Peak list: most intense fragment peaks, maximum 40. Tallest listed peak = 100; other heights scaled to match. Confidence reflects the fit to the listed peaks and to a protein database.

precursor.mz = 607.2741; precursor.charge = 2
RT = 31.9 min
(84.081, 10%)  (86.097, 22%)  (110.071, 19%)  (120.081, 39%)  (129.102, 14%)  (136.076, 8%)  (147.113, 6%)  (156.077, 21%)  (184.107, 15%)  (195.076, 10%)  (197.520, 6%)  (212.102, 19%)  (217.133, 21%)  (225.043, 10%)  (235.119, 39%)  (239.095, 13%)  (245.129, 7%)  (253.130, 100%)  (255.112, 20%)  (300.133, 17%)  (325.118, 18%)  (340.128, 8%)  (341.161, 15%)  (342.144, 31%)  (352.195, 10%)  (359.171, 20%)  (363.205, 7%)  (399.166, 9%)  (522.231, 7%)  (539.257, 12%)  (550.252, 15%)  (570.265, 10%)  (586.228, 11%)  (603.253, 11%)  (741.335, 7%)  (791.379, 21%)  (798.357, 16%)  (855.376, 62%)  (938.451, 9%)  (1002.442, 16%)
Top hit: NPFGGGNAM[+15.9949]VPH
Confidence: 0.99
Mods: oxidation on M9
Bond coverage: 9 of 11
Protein match: Formate dehydrogenase (SMACR_02657, A0A8S9A2M9)
Precursor neutral mass: 1212.534 Da
Specificity: one end was not made by the enzyme
Stretches of unproven order: G6-N7, A8-M9
Ion assignments: 110.071 is immonium H, 120.081 is immonium F, 156.077 is y1, 184.107 is a2, 195.076 is b2-NH3, 212.102 is b2, 217.133 is int PF-CO, 235.119 is y2-H2O, 245.129 is int PF, 253.130 is y2, 341.161 is b3-H2O, 342.144 is b3-NH3, 352.195 is y3, 359.171 is b3, 399.166 is b4-NH3, 550.252 is y11++, 570.265 is y5, 741.335 is y7, 791.379 is y9-CH4SO, 798.357 is y8, 855.376 is y9, 938.451 is y10-CH4SO, 1002.442 is y10

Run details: Derived from Sordaria macrospora. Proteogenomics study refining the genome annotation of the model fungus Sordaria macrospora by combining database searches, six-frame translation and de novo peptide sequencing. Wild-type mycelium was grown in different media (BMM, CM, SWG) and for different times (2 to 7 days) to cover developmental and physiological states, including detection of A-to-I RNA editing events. Sample conditions: strain: R19027 (wild type); genotype: wild type; genome: PRJNA391581; material: mycelium; time: 7 days; medium: BMM liquid medium; method: trypsin digestion, pH 8. The peptides come from proteins digested with trypsin.